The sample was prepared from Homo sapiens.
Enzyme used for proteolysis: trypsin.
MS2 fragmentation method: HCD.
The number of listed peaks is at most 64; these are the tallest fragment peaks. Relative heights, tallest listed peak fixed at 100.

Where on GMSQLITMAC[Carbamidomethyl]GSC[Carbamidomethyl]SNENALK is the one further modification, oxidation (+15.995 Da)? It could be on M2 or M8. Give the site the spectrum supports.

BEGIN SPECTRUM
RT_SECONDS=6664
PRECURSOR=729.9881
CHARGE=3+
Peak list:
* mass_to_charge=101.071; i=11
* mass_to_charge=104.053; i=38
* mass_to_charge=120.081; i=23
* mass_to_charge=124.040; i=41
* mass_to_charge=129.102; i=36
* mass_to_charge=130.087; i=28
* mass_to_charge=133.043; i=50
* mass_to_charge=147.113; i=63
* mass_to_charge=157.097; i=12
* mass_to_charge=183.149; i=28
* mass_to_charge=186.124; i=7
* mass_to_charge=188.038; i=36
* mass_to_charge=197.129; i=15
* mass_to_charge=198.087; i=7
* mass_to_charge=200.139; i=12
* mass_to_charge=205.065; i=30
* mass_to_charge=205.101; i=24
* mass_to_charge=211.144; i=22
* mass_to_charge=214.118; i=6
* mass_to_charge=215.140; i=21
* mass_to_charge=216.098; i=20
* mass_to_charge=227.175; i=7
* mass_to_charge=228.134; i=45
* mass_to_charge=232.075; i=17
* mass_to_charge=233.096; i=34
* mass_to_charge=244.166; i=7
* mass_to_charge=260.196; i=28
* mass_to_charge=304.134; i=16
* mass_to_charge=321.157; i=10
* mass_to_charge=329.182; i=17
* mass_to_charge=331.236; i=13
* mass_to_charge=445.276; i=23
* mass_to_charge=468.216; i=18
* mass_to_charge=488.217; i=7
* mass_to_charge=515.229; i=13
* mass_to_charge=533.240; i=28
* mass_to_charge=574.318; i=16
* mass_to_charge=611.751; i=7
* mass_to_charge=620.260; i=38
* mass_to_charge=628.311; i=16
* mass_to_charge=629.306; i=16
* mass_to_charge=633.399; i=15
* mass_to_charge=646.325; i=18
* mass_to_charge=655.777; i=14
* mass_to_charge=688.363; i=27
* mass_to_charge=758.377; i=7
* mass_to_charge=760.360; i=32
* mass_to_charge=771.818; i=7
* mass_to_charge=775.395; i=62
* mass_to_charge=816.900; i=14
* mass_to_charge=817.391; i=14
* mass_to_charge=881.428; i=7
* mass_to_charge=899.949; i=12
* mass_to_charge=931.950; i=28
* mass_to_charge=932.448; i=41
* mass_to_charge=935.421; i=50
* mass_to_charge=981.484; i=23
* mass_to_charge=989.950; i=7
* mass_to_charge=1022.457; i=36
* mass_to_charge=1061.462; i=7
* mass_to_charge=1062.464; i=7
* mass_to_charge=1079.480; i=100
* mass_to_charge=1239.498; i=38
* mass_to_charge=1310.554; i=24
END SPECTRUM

Checked against b2 at 205.065, b5 at 533.240 and b6 at 646.325: M2 fits, no fit for M8. The site turns out to be M2: GM[Oxidation]SQLITMAC[Carbamidomethyl]GSC[Carbamidomethyl]SNENALK.

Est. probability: 99%
Marked peaks:
m/z 147.113: y1
m/z 260.196: y2
m/z 331.236: y3
m/z 445.276: y4
m/z 574.318: y5
m/z 688.363: y6
m/z 775.395: y7
m/z 935.421: y8
m/z 468.216: y8++
m/z 1022.457: y9
m/z 1079.480: y10
m/z 1239.498: y11
m/z 620.260: y11++
m/z 1310.554: y12
m/z 655.777: y12++
m/z 771.818: y14++
m/z 205.065: b2
m/z 533.240: b5
m/z 646.325: b6
m/z 129.102: y1-H2O
m/z 130.087: y1-NH3
m/z 758.377: y7-NH3
m/z 1061.462: y10-H2O
m/z 1062.464: y10-NH3
m/z 611.751: y11-NH3++
m/z 515.229: b5-H2O
m/z 628.311: b6-H2O
m/z 629.306: b6-NH3
m/z 197.129: internal IT-H2O
m/z 198.087: internal SQ-H2O
m/z 205.101: internal TM-CO
m/z 215.140: internal IT
m/z 216.098: internal SQ
m/z 227.175: internal LI
m/z 232.075: internal AC[Carbamidomethyl]
m/z 233.096: internal TM
m/z 304.134: internal TMA
m/z 329.182: internal SQL
m/z 101.071: Imm-Q
m/z 104.053: Imm-M
m/z 133.043: Imm-C(cam)